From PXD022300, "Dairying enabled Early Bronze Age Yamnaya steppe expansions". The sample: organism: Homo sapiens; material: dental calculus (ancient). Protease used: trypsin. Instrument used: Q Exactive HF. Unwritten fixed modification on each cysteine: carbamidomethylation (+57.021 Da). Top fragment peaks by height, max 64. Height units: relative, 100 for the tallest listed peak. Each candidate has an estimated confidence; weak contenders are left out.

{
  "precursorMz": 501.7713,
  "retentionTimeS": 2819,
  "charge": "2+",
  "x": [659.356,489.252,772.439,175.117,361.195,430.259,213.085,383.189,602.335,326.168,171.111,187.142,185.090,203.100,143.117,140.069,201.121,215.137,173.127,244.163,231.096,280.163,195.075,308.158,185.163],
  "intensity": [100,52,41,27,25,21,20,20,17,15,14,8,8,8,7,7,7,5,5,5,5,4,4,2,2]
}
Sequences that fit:
- ETLGLQWR [near certain]
Error: -1.4 ppm
Bond coverage: 6 of 7
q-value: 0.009
Residues whose order the peaks leave open: E1-T2
Identified fragments: 143.117 LG-28 internal, 171.111 LG internal, 175.117 y1, 187.142 TL-28 internal, 203.100 a2, 213.085 b2-18, 215.137 TL internal, 231.096 b2, 326.168 b3-18, 361.195 y2, 383.189 b4-18, 489.252 y3, 602.335 y4, 659.356 y5, 772.439 y6